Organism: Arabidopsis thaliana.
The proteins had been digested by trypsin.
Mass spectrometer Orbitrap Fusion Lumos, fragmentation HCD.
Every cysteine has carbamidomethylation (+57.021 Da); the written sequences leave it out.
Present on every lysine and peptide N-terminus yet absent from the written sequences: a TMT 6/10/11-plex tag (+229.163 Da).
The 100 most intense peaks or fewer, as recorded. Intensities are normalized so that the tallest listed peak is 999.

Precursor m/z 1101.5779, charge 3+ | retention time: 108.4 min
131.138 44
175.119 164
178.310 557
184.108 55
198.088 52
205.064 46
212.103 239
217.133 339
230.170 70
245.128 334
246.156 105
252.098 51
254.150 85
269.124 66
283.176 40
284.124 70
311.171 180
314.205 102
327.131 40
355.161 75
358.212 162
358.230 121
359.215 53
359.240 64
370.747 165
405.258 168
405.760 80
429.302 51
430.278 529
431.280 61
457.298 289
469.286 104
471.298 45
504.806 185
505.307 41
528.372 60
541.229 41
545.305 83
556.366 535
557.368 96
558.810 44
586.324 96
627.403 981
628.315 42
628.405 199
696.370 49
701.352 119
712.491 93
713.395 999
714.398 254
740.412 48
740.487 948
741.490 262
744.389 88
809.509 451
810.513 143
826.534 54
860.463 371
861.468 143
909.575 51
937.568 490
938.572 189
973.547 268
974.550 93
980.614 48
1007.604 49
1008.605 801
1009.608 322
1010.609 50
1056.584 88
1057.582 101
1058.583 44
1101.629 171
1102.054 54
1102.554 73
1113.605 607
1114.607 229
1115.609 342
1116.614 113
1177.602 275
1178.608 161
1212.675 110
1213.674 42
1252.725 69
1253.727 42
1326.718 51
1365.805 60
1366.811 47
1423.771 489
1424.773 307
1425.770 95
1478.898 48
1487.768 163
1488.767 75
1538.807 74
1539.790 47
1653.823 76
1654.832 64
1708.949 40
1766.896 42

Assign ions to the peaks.
131.138,tag reporter
175.119,y1
230.170,whole tag
246.156,y2
284.124,int PAD
311.171,int PNV
327.131,int DPN
355.161,int PADA
358.212,int PFL
358.230,b1
359.215,int PFL isotope
359.240,y3
429.302,a2
430.278,y4
431.280,y4 isotope
457.298,b2
471.298,int PFLL
528.372,a3
545.305,y5
556.366,b3
557.368,b3 isotope
586.324,int PFLLD
628.315,int PNVGM[+15.9949]I
696.370,y7-NH3
701.352,int PFLLDD
713.395,y7
714.398,y7 isotope
744.389,y14++
860.463,y8
861.468,y8 isotope
973.547,y9
974.550,y9 isotope
1056.584,y10-CH4SO
1057.582,y10-CH4SO isotope
1058.583,y10-CH4SO 2nd isotope
1113.605,y11-CH4SO
1114.607,y11-CH4SO isotope
1115.609,b8
1116.614,b8 isotope
1177.602,y11
1178.608,y11 isotope
1212.675,y12-CH4SO
1213.674,y12-CH4SO isotope
1326.718,y13-CH4SO
1423.771,y14-CH4SO
1424.773,y14-CH4SO isotope
1425.770,y14-CH4SO 2nd isotope
1487.768,y14
1488.767,y14 isotope
1538.807,y15-CH4SO
1653.823,y16-CH4SO
1654.832,y16-CH4SO isotope

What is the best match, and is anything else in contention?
{"QVVSLCQAPFLLDDPNVGM[+15.9949]IFPADAIAR": "99%"}

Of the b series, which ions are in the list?
b1, b2, b3 and b8.

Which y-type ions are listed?
y1, y2, y3, y4, y5, y7, y8, y9, y11 and y14.